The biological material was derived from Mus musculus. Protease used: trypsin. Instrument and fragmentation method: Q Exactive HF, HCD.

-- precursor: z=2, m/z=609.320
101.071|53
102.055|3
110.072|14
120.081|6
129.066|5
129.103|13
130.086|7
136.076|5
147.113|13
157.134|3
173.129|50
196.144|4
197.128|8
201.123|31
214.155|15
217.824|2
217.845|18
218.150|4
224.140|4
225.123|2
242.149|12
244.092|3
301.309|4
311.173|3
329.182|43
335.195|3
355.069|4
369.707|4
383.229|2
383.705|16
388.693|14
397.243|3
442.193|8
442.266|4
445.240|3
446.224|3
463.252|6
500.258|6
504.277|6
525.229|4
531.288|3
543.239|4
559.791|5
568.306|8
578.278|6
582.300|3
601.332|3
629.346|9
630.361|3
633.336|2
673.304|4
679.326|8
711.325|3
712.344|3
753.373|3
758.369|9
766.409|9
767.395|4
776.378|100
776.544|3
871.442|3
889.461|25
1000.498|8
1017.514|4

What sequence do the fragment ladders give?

The 2+ precursor ion, m/z 609.320, has neutral mass 1216.625 Da.

With water plus a proton (19.018) as the starting point, the y ladder from the C-terminus reads:
y1 147.113: +128.095 = K
y3 335.195: +188.082 = tentatively S + T, order unknown
y4 463.252: +128.057 = Q
y5 578.278: +115.026 = D
y6 679.326: +101.048 = T
y7 776.378: +97.052 = P
y8 889.461: +113.083 = L/I
y9 1017.514: +128.053 = Q
Interval from the last y ion to the full peptide (MH+): 200.12 = tentatively L/I + S, or T + V, order unknown

b series, read from the N-terminus, starting from a proton (1.007):
b2 201.123: +200.116 = tentatively L/I + S, or T + V, order unknown
b3 329.182: +128.059 = Q
b4 442.266: +113.084 = L/I

These singly charged ions give only part of the sequence: <200.116>QLPTDQ<188.082>K. Leu and Ile weigh the same, so both are written L.

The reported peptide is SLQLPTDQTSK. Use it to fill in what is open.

SL weighs 200.116, for the gap of 200.116.
TS weighs 188.080, for the gap of 188.082.
Total: 1216.630 Da calculated, 1216.625 Da from the precursor.

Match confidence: 0.99
Interpreted peaks: 101.071 is immonium Q; 129.103 is y1-H2O; 130.086 is y1-NH3; 147.113 is y1; 173.129 is a2; 201.123 is b2; 214.155 is int(LQ-CO); 242.149 is int(LQ); 244.092 is int(DQ); 311.173 is b3-H2O; 329.182 is b3; 335.195 is y3; 388.693 is y7++; 442.193 is int(PTDQ); 442.266 is b4; 445.240 is y8++; 446.224 is y4-NH3; 463.252 is y4; 500.258 is y9-H2O++; 543.239 is int(PTDQT); 578.278 is y5; 679.326 is y6; 758.369 is y7-H2O; 776.378 is y7; 889.461 is y8; 1000.498 is y9-NH3; 1017.514 is y9